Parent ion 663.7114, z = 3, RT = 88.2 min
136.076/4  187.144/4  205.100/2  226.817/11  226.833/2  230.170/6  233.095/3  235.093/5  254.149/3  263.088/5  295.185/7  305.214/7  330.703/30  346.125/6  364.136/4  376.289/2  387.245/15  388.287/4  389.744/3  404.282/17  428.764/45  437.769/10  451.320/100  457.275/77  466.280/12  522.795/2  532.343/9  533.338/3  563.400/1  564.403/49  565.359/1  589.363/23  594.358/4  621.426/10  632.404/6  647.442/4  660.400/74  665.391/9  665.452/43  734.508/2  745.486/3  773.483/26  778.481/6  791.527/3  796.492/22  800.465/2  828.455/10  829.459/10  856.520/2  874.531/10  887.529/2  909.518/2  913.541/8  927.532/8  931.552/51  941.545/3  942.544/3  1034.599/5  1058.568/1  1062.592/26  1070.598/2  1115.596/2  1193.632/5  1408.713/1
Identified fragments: y1 at 451.320 | y2 at 564.403 | y3 at 665.452 | y4 at 796.492 | y5 at 927.532 | y6 at 1058.568 | y7 at 1115.596 | b1 at 404.282 | b2 at 532.343 | b3 at 589.363 | b4 at 660.400 | b5 at 773.483 | b6 at 874.531 | b7 at 931.552 | b8 at 1062.592 | b9 at 1193.632 | y3-H2O at 647.442 | y4-H2O at 778.481 | y4-H2O 2+ at 389.744 | y5-H2O at 909.518 | b6-H2O at 856.520 | b7-H2O at 913.541 | a1 at 376.289 | a4 at 632.404 | a5 at 745.486 | a8 at 1034.599 | internal MT-CO at 205.100 | internal MT at 233.095 | internal MM-CO at 235.093 | internal MM at 263.088 | internal MMT-H2O at 346.125 | internal MMT at 364.136 | tag ion at 305.214
Proposed peptide: (+304.21)-VQGALTGMMMTLK(+304.21)
Confidence: 0.99
PTMs: a TMTpro tag on the N-terminus and a TMTpro tag on K13
Elemental formula: C74[13C]14H155N17[15N]4O23S3
Monoisotopic mass: 1988.1118 Da
Mass error: +0.3 ppm
Explained intensity: 64%
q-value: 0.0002
Stretches of unproven order: none
Probably mixed in: (+304.21)-AFAAYLQQGLGLK(+304.21)/3 at m/z 663.40, with b3 at 594.358 | y3 at 621.426 | b4 at 665.391 | y4 at 734.508 | y5 at 791.527 | b5 at 828.455 | b6 at 941.545

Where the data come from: The proteins were cleaved with trypsin. The measurements were made on Orbitrap Fusion Lumos.